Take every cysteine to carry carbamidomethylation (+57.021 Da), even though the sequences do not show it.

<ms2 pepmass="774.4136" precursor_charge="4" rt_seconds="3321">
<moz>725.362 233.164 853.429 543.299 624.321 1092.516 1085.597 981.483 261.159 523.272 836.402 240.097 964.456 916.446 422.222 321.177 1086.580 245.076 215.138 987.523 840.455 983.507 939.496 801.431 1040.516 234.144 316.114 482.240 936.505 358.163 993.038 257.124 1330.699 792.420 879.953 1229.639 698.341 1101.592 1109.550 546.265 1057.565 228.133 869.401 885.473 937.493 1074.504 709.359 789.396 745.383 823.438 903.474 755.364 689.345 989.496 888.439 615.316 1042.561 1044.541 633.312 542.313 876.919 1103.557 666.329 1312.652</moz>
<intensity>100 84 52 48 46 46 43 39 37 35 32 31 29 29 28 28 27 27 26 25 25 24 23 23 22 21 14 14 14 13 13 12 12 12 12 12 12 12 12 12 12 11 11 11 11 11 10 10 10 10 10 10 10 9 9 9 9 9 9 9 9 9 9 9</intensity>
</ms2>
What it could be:
1. FLEQQNKVLETKWNLLQQQTTTTSSK selected as M+1 (0.90)
Modifications: none
Share of listed intensity explained: 53%
Bonds covered: 15 of 25
Protein's organism: Homo sapiens
Observed mass: 3093.625 Da (M+1 peak)
Peaks accounted for: 234.14: y2, 321.18: y3, 422.22: y4, 523.27: y5, 624.32: y6, 725.36: y7, 853.43: y8, 981.48: y9, 1109.55: y10, 261.16: b2, 987.52: b8, 1229.64: b10, 1330.70: b11, 879.95: b14++, 936.51: b15++, 993.04: b16++, 836.40: y8-NH3, 964.46: y9-NH3, 482.24: y9-H2O++, 1092.52: y10-NH3, 546.27: y10-H2O++, 233.16: a2, 228.13: NL internal, 257.12: QQ internal

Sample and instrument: The biological source of the sample is Homo sapiens. The sample: material: urine; method: MStern blot, Q Exactive, 75 min gradient, DDA. Note that fragmentation was by HCD.